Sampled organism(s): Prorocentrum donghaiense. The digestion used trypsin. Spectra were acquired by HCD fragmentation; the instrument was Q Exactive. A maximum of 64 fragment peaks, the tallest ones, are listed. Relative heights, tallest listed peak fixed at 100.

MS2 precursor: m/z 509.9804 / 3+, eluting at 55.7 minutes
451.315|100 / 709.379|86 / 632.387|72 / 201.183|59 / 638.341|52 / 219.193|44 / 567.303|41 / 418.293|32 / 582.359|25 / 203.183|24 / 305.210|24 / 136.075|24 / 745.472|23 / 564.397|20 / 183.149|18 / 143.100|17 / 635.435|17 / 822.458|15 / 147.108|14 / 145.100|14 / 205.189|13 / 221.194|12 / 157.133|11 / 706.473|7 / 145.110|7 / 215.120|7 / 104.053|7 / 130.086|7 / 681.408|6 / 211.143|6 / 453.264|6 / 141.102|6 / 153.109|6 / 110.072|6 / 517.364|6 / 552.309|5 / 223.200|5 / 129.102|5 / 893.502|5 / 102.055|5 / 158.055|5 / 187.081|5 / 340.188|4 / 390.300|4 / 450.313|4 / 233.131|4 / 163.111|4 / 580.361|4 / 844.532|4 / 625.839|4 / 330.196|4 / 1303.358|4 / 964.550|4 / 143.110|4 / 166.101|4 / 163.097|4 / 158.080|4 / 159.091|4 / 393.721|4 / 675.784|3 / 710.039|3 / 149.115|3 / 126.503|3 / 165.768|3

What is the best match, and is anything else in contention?
[iTRAQ8plex]-FDAAIAALK[iTRAQ8plex] [confident, 99%]

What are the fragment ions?
305.210 cleaved tag
451.315 y1
564.397 y2
567.303 b2
635.435 y3
638.341 b3
706.473 y4
709.379 b4
822.458 b5
893.502 b6

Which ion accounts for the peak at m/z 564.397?
The m/z 564.397 peak is y2, meaning the last 2 residues (LK), charge 1+.